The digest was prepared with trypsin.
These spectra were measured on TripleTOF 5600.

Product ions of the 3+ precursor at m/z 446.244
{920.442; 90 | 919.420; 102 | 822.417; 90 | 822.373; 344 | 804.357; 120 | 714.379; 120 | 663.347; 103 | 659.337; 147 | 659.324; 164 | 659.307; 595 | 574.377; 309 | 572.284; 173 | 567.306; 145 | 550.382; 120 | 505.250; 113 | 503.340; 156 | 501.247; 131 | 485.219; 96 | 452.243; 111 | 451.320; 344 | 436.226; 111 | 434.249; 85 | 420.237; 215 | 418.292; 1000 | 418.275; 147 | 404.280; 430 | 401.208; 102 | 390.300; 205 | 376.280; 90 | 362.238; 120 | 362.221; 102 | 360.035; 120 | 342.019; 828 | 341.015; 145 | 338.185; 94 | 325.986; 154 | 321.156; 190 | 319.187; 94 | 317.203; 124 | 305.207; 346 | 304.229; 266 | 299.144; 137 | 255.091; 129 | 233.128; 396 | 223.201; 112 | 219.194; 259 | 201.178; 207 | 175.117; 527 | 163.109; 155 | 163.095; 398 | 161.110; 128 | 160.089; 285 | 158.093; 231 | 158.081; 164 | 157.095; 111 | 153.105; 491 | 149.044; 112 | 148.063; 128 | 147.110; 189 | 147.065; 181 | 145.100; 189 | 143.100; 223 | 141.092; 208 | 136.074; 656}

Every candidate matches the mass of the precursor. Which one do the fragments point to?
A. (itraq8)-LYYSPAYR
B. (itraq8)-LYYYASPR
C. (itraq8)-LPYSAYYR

Option C.

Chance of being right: 99%
Peaks accounted for: {"y1": 175.117, "y2": 338.185, "y3": 501.247, "y4": 572.284, "y5": 659.307, "y6": 822.373, "y7": 919.420, "b1": 418.292, "y1-NH3": 158.093, "y2-NH3": 321.156, "y6-H2O": 804.357, "a1": 390.300, "imm. Y": 136.074}